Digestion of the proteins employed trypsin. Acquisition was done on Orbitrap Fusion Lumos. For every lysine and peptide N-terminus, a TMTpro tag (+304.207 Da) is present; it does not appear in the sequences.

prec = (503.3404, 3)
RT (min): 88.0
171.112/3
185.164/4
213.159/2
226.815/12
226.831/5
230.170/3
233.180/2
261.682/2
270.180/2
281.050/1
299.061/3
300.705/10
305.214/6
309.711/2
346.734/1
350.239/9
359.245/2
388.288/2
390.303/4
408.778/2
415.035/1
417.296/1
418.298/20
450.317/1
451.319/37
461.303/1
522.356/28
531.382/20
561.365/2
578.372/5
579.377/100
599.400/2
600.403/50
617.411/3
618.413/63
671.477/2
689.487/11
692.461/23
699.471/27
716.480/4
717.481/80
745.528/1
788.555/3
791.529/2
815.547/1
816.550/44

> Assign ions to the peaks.
451.32,y1+
522.36,y2+
261.68,y2++
579.38,y3+
692.46,y4+
346.73,y4++
791.53,y5+
418.30,b1+
531.38,b2+
618.41,b3+
717.48,b4+
816.55,b5+
561.37,y3-H2O+
600.40,b3-H2O+
699.47,b4-H2O+
390.30,a1+
689.49,a4+
788.56,a5+
171.11,LG internal
185.16,VL-CO internal
213.16,VL internal
270.18,VLG internal
305.21,whole tag

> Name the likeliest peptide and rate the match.
LISVVLGAK
Match probability: 0.99
Close rivals: none found

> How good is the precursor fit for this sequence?
With a calculated m/z of 503.3404, the error comes to 0.0 ppm.